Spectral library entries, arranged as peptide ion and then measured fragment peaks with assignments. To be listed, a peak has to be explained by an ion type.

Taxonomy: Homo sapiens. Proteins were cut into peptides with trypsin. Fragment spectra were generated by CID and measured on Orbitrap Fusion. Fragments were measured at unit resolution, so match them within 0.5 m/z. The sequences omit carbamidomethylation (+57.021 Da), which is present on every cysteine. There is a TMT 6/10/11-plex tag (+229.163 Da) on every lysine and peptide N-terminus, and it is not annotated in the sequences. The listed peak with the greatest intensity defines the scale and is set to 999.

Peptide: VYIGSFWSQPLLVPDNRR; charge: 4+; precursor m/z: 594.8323
492.31:68 <b2>
494.51:350 <y12^3+>
540.53:999 <y9^2+>
541.90:431 <b7^2+>
543.50:257 <y13^3+>
572.45:112 <y14^3+>
604.53:394 <y10^2+>
647.87:988 <y11^2+>
662.42:107 <b4>
740.91:644 <y12^2+>
749.41:260 <b5>
750.41:100 <b5 isotope>
814.65:188 <y13^2+>
878.56:98 <b6-H2O>
896.50:408 <b6>
897.52:190 <b6 isotope>
1082.65:42 <b7>
Posterior probability: 0.99